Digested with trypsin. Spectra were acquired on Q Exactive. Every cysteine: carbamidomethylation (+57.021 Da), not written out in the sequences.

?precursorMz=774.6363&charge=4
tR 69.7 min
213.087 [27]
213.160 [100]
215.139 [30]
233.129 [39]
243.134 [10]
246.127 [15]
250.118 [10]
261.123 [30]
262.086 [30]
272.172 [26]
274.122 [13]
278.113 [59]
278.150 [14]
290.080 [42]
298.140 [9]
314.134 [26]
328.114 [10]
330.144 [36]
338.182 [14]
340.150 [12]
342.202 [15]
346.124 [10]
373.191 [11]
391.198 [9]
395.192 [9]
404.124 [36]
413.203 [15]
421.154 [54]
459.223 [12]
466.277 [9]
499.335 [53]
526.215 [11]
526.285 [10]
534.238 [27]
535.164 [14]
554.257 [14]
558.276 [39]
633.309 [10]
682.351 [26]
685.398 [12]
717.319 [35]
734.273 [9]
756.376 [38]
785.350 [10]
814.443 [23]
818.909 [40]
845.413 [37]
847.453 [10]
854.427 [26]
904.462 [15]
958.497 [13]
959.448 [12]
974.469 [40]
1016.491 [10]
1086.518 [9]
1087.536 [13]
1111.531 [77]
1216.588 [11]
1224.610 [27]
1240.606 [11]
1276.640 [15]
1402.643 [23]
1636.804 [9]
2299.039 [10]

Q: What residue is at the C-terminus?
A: R = arginine.

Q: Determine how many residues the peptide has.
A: 27 residues in total.

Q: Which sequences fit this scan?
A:
1) VIETDPTPYCIVAPDTVIHCEGEPVKR, probability 0.99

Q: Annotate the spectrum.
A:
213.160  b2
1111.531  y9
421.154  int. PYC
499.335  y4
974.469  y8
818.909  y14(2+)
558.276  b5
756.376  b7
1224.610  y10
534.238  int. PYCI
854.427  y15(2+)
314.134  int. TDP
814.443  y7
342.202  b3
413.203  int. PDTV
685.398  y6
459.223  int. PTPY
373.191  int. CIV
526.285  int. PDTVI
633.309  int. PYCIV
328.114  int. ETD-18
1016.491  b9
346.124  int. ETD
1636.804  y14
Further peaks fit a co-eluting peptide: CENMVGDIGEEELYSEYRK/3 at m/z 774.34, with b2 290.080, b3 404.124, y3 466.277, b4 535.164, y5 682.351, y6 845.413, y7 958.497, y8 1087.536, y9 1216.588, y11 1402.643